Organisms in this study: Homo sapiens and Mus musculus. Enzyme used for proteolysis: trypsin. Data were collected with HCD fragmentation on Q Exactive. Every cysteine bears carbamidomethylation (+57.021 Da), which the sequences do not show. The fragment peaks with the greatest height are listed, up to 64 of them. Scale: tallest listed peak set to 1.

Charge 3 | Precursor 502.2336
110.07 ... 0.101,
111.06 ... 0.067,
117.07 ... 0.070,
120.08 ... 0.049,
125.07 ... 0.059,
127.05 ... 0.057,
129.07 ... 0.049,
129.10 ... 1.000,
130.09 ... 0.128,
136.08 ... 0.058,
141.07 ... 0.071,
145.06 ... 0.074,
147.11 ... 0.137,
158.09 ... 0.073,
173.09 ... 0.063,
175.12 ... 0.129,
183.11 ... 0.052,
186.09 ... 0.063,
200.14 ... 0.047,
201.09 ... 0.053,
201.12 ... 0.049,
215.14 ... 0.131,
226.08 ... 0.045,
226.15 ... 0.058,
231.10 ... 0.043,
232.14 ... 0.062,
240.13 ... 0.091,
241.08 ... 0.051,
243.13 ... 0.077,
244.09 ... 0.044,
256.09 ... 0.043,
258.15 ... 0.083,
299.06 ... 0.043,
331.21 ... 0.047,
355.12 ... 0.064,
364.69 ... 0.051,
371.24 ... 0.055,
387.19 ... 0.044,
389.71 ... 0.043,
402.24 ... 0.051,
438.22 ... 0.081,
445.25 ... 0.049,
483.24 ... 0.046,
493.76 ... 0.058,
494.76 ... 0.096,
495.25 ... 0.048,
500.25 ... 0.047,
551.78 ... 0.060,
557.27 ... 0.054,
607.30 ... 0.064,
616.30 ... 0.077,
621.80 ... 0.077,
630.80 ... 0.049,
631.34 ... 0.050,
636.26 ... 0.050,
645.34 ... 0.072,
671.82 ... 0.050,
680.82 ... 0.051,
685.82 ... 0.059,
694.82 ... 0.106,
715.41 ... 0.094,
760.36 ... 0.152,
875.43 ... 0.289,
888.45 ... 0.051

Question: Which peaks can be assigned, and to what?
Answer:
ion	m/z
a2	117.07
b2-H2O	127.05
y1-H2O	129.10
y1-NH3	130.09
b2	145.06
y1	147.11
b3-H2O	256.09
y2-NH3	258.15
y3-NH3	387.19
y7 2+	438.22
y8 2+	494.76
y9 2+	551.78
y10-H2O 2+	607.30
y10 2+	616.30
y5	631.34
y11-H2O 2+	671.82
y11 2+	680.82
y7	875.43

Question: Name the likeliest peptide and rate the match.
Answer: GSEENLDEAREQK
Confidence: 99%

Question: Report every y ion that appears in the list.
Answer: y1, y5, y7, y8, y9, y10 and y11.

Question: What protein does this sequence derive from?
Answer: Alpha-adducin (ADD1, P35611, Homo sapiens), residues 585 to 597.

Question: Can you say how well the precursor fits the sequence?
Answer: Against the calculated m/z of 502.2340, the error is -0.8 ppm.